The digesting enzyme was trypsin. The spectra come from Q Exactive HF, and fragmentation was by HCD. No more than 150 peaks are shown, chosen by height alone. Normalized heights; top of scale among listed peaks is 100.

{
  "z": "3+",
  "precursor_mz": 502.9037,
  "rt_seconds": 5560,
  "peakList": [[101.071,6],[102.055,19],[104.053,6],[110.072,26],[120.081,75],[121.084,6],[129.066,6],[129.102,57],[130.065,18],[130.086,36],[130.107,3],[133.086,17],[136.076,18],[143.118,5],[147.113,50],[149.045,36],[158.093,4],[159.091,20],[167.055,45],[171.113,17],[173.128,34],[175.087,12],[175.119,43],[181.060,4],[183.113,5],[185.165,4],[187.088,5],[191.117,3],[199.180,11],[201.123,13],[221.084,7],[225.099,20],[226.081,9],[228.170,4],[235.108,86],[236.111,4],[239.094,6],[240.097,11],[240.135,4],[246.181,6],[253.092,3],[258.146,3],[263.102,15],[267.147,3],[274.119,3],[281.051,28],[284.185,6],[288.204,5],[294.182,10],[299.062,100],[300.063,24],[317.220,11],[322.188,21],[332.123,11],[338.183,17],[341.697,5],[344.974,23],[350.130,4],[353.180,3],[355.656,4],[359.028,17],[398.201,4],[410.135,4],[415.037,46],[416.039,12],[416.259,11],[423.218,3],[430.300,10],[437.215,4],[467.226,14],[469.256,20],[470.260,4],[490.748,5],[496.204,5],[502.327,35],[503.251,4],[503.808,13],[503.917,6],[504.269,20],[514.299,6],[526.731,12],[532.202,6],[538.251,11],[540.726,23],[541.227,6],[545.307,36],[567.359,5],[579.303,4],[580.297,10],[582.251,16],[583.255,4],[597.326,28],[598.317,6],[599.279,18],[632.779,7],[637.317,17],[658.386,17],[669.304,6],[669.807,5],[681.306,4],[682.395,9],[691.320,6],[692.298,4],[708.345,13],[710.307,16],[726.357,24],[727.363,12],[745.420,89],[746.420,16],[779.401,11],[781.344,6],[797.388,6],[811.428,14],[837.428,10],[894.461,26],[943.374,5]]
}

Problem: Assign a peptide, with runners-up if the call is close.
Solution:
#1 SHIEDQAEQFFR, 99%

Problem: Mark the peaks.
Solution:
mz,ion
175.119,y1 +R
322.188,y2 +F
469.256,y3 +F
597.326,y4 +Q
726.357,y5 +E
797.388,y6 +A
225.099,b2 +SH
338.183,b3 +I
467.226,b4 +E
582.251,b5 +D
710.307,b6 +Q
355.656,b6 2+
781.344,b7 +A
158.093,y1-NH3
579.303,y4-H2O
580.297,y4-NH3
708.345,y5-H2O
692.298,b6-H2O
101.071,immonium Q
102.055,immonium E
110.072,immonium H
120.081,immonium F
121.084,immonium F 13C
470.260,y3 13C
583.255,b5 13C
727.363,y5 13C

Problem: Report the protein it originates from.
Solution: GPI-anchor transamidase (PIGK, Q92643), residues 28 to 39.